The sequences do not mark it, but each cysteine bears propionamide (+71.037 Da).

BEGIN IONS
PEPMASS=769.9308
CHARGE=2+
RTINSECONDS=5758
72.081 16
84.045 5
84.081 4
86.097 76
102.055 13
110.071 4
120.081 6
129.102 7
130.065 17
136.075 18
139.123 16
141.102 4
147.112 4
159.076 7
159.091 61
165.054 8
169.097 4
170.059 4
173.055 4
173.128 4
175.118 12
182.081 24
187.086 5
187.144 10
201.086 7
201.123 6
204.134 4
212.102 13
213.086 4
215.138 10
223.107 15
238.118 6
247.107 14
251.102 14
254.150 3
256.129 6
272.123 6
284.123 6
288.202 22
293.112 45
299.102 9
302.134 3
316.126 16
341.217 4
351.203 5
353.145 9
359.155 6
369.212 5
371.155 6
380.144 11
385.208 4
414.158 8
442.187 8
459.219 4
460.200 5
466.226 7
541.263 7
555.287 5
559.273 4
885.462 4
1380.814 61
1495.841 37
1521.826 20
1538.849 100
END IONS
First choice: (+43.01)-DILLRPELEELR (85%)
Modified residues: carbamylation on the N-terminus
Formula: C67H115N19O22
Theoretical neutral mass: 1537.8464 Da
Share of listed intensity explained: 35%
Cleavages seen: 6 of 11
Protein: NADH-cytochrome b5 reductase 3 (CYB5R3, P00387)
Residues: 215-226
Taxon: Homo sapiens
Precursor neutral mass: 1537.847 Da
Stretches of unproven order: L4-R5, P6-E10
Annotated peaks: 175.118 (y1), 288.202 (y2), 885.462 (y7), 1380.814 (y11), 272.123 (b2), 385.208 (b3), 1538.849 (p), 84.045 (E-18 immonium), 86.097 (L/I immonium), 102.055 (E immonium)

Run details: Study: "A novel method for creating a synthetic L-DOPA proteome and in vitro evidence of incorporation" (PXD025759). Sample from Homo sapiens. Recorded for this sample: strain: SH-SY5Y; material: cell lysate tryptic digest (pooled, untreated cells); treatment: tyrosinase conversion; dose: tyrosinase:peptide 1:1. Protein cleavage by trypsin. Analysis was carried out on Q Exactive.